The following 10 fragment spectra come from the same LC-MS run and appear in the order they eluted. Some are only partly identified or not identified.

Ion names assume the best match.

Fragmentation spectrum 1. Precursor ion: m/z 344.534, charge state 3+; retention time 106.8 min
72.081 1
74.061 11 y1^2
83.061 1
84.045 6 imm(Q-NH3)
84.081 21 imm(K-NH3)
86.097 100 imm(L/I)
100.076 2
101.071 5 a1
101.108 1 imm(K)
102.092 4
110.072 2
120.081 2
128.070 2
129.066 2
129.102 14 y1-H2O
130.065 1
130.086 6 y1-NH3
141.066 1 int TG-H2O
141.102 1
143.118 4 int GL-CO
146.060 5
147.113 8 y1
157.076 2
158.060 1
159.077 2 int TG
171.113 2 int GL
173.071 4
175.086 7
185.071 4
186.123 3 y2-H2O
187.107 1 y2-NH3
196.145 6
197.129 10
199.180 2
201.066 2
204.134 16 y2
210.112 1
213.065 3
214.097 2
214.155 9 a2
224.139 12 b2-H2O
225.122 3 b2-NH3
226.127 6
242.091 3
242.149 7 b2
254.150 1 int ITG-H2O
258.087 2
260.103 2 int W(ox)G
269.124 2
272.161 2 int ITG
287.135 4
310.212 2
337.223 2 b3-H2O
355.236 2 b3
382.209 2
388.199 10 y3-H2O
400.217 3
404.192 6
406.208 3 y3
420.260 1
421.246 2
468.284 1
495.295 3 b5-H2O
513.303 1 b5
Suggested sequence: QLITGLW(ox)GK - highly likely
PTMs: oxidation on W7

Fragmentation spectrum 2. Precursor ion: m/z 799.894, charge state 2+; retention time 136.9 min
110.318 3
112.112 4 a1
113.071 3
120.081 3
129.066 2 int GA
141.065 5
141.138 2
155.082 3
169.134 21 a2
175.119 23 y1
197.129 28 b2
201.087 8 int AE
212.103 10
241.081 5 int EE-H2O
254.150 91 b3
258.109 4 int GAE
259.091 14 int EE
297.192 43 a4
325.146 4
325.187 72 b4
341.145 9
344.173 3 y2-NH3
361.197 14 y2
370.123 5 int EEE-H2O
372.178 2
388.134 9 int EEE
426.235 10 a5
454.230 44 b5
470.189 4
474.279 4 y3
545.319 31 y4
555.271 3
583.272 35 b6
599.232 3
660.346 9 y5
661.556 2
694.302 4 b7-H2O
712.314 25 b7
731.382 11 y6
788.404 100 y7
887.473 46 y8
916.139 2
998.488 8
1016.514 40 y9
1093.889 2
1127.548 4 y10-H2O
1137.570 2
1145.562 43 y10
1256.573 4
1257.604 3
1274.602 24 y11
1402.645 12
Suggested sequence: (+26)-LGGAEEEVGADALWR - highly likely
PTMs: an acetaldehyde adduct on the N-terminus
Taxon: Taeniopygia guttata

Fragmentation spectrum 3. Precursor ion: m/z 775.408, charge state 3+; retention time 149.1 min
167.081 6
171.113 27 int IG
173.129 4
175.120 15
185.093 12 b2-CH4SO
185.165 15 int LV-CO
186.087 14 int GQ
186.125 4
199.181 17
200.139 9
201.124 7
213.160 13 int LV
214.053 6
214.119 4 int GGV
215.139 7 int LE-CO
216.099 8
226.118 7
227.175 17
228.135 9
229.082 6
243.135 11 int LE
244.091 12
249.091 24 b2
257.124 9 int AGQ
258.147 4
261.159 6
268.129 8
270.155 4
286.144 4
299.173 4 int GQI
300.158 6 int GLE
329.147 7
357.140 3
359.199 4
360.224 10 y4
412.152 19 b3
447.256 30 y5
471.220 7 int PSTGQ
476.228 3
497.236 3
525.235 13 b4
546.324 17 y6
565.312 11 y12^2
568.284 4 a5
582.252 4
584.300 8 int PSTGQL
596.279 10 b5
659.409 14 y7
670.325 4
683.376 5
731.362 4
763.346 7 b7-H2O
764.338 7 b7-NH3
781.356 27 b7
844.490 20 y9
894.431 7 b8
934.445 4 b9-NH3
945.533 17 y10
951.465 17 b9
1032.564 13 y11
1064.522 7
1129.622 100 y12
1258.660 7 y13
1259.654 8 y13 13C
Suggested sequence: TM(ox)YIAGQIGLEPSTGQLVSGGVK via the M+2 peak - almost certain
PTMs: oxidation on M2
Taxon: Taeniopygia guttata

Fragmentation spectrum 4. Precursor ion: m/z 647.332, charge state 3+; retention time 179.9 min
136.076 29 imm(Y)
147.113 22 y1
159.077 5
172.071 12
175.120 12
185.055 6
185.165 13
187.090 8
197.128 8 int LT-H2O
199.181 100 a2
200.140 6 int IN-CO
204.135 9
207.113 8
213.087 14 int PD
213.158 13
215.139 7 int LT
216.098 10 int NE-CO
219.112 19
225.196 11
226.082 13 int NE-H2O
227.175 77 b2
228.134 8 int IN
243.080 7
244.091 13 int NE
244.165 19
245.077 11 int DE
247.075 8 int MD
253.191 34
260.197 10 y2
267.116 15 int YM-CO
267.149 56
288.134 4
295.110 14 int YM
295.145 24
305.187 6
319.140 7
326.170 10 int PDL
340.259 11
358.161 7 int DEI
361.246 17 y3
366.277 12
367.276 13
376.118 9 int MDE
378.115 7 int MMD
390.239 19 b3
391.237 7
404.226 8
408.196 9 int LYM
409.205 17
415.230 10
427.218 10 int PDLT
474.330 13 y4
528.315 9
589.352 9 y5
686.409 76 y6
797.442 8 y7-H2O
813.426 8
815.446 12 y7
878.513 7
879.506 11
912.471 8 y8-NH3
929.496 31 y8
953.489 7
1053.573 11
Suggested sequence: ILYMMDEINEPDLTLK via the M+2 peak - almost certain
PTMs: none
Taxon: Taeniopygia guttata

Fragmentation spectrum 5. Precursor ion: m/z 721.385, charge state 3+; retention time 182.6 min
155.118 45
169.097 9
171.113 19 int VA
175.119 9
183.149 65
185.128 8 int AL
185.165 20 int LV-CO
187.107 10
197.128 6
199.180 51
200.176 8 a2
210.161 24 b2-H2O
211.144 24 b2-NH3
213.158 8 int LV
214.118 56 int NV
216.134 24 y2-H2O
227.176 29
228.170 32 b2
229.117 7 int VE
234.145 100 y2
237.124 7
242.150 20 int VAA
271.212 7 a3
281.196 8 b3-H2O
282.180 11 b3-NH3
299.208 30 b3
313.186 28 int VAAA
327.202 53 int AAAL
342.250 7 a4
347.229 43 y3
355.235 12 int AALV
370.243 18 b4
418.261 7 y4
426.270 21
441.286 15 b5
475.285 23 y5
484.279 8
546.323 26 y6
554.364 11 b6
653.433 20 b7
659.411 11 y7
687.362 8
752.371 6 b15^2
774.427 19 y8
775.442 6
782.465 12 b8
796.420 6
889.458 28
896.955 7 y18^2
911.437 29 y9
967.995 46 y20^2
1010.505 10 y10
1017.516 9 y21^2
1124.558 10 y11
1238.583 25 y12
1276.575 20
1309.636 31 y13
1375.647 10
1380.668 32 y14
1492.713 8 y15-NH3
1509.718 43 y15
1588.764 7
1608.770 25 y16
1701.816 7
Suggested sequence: KVAAALVEAANNVDDLAGALSK and a sodium ion in place of a proton (+21.982 Da), position not fixed by the fragments - highly likely

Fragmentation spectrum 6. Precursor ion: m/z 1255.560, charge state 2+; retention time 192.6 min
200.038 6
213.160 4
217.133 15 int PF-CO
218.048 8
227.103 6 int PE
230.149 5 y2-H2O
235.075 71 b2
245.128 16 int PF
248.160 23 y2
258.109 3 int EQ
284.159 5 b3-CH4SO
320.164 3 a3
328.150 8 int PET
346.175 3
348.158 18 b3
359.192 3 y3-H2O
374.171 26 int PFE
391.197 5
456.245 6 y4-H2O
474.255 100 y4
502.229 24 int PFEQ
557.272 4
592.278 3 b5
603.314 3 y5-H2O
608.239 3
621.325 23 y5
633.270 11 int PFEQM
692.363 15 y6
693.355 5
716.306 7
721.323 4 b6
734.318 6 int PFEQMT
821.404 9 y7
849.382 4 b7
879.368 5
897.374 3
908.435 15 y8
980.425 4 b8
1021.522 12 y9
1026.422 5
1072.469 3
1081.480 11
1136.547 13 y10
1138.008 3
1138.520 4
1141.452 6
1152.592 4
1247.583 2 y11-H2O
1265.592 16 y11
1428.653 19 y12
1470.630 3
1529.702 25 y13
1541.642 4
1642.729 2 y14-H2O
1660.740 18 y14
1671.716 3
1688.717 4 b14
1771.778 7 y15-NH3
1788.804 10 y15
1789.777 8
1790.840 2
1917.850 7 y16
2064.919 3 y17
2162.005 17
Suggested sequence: SM(ox)IPFEQMTYEDLSEAFPETK via the M+1 peak - almost certain
PTMs: oxidation on M2

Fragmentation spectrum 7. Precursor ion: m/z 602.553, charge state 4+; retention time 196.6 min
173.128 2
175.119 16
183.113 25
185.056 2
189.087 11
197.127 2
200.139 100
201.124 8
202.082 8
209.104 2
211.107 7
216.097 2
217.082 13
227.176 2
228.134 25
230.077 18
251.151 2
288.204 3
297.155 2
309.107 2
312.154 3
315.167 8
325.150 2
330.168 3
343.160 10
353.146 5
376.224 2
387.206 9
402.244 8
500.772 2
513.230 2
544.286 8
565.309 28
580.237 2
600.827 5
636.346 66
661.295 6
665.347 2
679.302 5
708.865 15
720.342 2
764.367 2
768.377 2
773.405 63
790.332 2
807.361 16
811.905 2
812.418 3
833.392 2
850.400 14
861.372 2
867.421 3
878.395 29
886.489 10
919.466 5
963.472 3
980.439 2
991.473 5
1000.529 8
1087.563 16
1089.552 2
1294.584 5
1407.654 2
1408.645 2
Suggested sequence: none found

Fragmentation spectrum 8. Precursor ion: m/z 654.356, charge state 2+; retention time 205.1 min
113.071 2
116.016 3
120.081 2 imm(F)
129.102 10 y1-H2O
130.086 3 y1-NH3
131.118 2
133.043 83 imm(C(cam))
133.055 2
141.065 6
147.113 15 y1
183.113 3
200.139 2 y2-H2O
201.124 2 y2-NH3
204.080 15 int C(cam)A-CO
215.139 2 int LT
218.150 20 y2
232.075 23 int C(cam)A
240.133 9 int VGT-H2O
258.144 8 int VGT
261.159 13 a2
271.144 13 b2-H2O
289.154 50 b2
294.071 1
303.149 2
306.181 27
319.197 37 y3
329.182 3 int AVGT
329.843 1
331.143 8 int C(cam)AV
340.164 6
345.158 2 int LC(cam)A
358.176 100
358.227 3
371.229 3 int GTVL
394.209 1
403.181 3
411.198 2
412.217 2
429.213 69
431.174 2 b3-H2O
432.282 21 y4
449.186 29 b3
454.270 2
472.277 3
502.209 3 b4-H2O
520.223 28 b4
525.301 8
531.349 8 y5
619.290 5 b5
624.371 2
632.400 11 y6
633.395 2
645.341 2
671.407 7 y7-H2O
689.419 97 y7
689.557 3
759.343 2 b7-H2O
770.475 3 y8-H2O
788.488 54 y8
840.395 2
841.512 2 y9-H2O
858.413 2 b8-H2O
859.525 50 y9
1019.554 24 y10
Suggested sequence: (fo)-FLC(cam)AVGTVLTAK - more likely than not

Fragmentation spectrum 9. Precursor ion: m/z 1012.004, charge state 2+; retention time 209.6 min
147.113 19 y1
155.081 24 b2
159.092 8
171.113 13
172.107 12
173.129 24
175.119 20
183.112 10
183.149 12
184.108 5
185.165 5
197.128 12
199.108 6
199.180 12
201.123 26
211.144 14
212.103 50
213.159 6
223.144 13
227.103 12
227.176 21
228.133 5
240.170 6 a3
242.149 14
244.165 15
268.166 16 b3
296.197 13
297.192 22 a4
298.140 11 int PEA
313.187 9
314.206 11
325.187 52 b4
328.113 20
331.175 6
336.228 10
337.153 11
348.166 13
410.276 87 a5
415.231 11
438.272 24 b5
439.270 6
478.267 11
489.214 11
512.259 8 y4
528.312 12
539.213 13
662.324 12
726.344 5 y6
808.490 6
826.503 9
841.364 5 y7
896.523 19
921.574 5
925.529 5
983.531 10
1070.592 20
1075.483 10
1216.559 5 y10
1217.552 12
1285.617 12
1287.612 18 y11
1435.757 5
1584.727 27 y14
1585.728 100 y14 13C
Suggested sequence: GPLGIPEAAFVEDVDSFMK via the M+1 peak - almost certain
PTMs: none
Taxon: Taeniopygia guttata

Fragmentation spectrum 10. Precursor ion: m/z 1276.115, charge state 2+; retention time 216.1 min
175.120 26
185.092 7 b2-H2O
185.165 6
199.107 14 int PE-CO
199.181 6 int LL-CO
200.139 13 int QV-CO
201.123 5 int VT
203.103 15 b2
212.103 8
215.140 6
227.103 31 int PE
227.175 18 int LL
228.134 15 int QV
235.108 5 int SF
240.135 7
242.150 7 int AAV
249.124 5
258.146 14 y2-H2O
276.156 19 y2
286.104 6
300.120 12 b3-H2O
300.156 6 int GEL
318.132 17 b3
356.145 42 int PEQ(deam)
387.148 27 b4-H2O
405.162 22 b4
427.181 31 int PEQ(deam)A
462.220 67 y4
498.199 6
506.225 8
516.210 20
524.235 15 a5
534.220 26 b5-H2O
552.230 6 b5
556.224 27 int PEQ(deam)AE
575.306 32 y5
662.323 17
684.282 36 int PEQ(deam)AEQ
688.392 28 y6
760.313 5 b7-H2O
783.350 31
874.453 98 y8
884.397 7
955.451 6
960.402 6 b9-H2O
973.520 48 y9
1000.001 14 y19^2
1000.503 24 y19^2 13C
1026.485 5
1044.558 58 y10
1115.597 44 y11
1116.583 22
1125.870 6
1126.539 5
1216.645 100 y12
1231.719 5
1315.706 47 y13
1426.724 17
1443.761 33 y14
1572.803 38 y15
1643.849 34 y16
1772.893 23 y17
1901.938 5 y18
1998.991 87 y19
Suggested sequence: TTDSFPEQ(deam)AEQVTAAVGELLGEEK via the M+1 peak - highly likely
PTMs: deamidation on Q8
Taxon: Taeniopygia guttata

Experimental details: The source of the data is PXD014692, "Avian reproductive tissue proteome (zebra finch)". Sample: Taeniopygia guttata. Gonads dounced in RIPA buffer, 150 µg protein run on NuPAGE gel, 4 molecular-weight fractions per sample, in-gel trypsin digestion, StageTip desalting; EASY-nLC 1200 C18 215-min gradient, Q Exactive HF Top20 DDA, MaxQuant LFQ. Recorded for this sample: run type: fraction series; extract: RIPA buffer protein extract, SDS-PAGE in-gel tryptic digest. Enzyme: trypsin. Fragmentation method: HCD.